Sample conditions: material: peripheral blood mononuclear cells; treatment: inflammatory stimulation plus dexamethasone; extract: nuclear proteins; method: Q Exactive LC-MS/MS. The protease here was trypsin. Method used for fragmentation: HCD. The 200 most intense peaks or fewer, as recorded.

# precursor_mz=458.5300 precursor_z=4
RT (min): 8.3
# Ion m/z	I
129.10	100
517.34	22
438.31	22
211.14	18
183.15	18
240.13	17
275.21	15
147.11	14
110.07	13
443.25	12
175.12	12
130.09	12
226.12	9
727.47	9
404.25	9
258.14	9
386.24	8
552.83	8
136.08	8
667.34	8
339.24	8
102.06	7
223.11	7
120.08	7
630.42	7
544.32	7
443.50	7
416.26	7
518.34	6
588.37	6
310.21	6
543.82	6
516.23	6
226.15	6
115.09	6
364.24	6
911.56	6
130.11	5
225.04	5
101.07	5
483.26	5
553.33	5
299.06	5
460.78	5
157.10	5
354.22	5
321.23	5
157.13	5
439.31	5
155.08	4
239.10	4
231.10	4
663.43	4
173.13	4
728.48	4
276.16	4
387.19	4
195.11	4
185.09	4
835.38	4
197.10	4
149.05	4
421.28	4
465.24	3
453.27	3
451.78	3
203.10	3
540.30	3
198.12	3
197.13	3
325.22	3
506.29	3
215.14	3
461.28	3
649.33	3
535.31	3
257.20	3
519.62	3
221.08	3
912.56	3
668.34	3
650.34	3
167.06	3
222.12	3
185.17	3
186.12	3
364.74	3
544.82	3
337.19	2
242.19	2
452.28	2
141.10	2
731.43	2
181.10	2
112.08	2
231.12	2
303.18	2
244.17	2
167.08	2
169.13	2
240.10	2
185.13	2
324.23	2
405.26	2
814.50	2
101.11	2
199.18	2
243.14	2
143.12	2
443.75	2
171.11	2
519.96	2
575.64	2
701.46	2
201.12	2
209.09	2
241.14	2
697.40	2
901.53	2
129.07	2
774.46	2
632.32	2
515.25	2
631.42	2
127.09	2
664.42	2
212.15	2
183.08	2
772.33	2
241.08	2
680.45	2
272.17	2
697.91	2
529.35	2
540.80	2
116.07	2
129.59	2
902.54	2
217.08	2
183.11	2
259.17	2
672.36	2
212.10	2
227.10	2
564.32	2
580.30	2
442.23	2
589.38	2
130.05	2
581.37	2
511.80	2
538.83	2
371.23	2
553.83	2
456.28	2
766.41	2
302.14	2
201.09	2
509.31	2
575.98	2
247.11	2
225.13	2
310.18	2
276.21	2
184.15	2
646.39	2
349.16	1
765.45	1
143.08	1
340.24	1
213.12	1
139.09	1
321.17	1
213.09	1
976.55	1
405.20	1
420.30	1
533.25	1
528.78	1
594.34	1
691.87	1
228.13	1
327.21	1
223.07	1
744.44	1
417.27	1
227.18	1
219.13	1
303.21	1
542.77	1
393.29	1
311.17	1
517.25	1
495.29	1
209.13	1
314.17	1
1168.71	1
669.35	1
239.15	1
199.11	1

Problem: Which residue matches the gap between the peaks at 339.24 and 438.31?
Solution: Measured gap 99.07 versus residue mass 99.07: a match to valine (V).

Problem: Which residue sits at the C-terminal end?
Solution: The residue is lysine (K).

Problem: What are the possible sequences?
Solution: KPIVPQKEPSPLLEKK
Assignment confidence: very high

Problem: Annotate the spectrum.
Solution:
- imm. Q, 101.07
- a1, 101.11
- imm. E, 102.06
- y1-H2O, 129.10
- y2-NH3(2+), 129.59
- y1-NH3, 130.09
- y1, 147.11
- b2-NH3, 209.13
- b4-NH3(2+), 211.14
- b2, 226.15
- y2-H2O, 257.20
- y4(2+), 259.17
- y7(3+), 272.17
- y2, 275.21
- y2+i, 276.21
- PIV internal, 310.21
- b3-H2O, 321.23
- PLL internal, 324.23
- b3, 339.24
- b3+i, 340.24
- PQK internal, 354.22
- y6(2+), 364.24
- y6(2+)+i, 364.74
- y3-H2O, 386.24
- y3, 404.25
- y3+i, 405.26
- b4-H2O, 420.30
- b4-NH3, 421.28
- b4, 438.31
- b4+i, 439.31
- KEPS internal, 442.23
- b8-H2O(2+), 451.78
- b8-H2O(2+)+i, 452.28
- PLLE internal, 453.27
- y8(2+), 456.28
- b8(2+), 460.78
- PQKE internal, 483.26
- b9(2+), 509.31
- y9-H2O(2+), 511.80
- y4, 517.34
- y4+i, 518.34
- b10-H2O(2+), 543.82
- b10-H2O(2+)+i, 544.32
- b10-H2O(2+)+2i, 544.82
- b10(2+), 552.83
- b10(2+)+i, 553.33
- b10(2+)+2i, 553.83
- PLLEK internal, 581.37
- y5, 630.42
- y5+i, 631.42
- b6-NH3, 646.39
- b6, 663.43
- PQKEPS internal, 667.34
- PQKEPS internal+i, 668.34
- PQKEPS internal+2i, 669.35
- y12(2+), 697.40
- y12(2+)+i, 697.91
- y6, 727.47
- y6+i, 728.48
- y7, 814.50
- y8, 911.56
- y8+i, 912.56
- y10, 1168.71
Likely co-fragmented peptide: LKTEAEIALKEK [z=3] - b2 242.19, y2 276.16, y5 588.37, b6 672.36, y6 701.46, y8 901.53